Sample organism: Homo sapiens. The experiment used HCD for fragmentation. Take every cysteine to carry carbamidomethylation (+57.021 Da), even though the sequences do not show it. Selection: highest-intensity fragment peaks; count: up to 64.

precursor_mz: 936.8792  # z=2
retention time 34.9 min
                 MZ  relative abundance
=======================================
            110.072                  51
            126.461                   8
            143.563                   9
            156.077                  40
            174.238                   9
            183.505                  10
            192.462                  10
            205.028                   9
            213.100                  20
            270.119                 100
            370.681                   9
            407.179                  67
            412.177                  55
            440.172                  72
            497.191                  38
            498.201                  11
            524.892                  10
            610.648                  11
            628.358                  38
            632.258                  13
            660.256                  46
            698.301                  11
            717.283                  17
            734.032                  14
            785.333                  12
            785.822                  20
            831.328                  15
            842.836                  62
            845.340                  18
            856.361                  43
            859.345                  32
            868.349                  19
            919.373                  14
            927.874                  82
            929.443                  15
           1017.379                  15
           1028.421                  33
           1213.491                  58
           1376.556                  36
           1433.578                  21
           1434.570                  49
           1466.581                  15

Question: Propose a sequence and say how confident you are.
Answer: GMGGHGYGGAGDASSGFHGGH
ID confidence: 99%
Other candidates: n/a

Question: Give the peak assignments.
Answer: 270.119 y3, 927.874 parent-H2O(2+), 440.172 b5, 407.179 y4, 842.836 y19(2+), 1213.491 y14, 412.177 a5, 110.072 imm(H), 660.256 b7, 856.361 y9, 156.077 y1, 497.191 b6, 1376.556 y15, 1028.421 y11, 859.345 b20(2+), 1433.578 y16, 785.822 y17(2+), 213.100 y2, 845.340 b10, 717.283 b8, 1017.379 b12, 1466.581 b17, 632.258 a7, 785.333 y8, 698.301 y7

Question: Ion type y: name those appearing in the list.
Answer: y1, y2, y3, y4, y7, y8, y9, y11, y14, y15, y16, y17 and y19.

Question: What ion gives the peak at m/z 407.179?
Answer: The signal at m/z 407.179 is annotated y4: the last 4 residues (HGGH), charge 1+.

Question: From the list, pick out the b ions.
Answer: b5, b6, b7, b8, b10, b12, b17 and b20.